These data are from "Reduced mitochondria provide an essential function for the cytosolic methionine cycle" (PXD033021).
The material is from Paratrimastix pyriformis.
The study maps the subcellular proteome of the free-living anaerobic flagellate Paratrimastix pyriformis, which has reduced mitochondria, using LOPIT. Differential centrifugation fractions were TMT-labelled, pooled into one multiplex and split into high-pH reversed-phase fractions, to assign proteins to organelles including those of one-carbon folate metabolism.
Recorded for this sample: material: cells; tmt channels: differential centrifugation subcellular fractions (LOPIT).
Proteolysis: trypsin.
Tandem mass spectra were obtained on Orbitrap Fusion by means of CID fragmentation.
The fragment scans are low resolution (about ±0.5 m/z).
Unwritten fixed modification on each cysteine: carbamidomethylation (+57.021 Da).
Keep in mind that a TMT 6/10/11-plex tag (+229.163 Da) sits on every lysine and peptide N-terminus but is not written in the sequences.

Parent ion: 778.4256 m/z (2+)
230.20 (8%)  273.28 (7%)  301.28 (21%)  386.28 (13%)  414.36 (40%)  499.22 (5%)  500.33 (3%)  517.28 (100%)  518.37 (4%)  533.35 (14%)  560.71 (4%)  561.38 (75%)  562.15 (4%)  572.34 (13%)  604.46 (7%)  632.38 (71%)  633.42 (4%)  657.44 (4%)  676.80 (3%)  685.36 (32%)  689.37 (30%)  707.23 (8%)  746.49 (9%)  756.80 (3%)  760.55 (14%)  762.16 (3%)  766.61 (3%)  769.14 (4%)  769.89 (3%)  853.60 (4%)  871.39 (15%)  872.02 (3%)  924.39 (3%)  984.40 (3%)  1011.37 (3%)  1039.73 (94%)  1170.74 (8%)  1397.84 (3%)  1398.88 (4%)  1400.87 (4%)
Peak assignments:
- y_3-H2O, 301.28
- b_2, 386.28
- y_5-H2O, 499.22
- y_5, 517.28
- y_5 M+1, 518.37
- b_3, 572.34
- y_6, 632.38
- y_6 M+1, 633.42
- a_4, 657.44
- b_4, 685.36
- b_6, 853.60
- y_9, 871.39
- b_7, 924.39
- y_10, 984.40
- b_8, 1039.73
- y_11, 1170.74
Leading candidate: GVWLPAADPTSGR
Confidence in the match: 0.99
Modified residues: only the fixed ones | Molecular formula: C67[13C]4H111N18[15N]O20 | Bond coverage: 6 of 12 | Precursor neutral mass: 1554.837 Da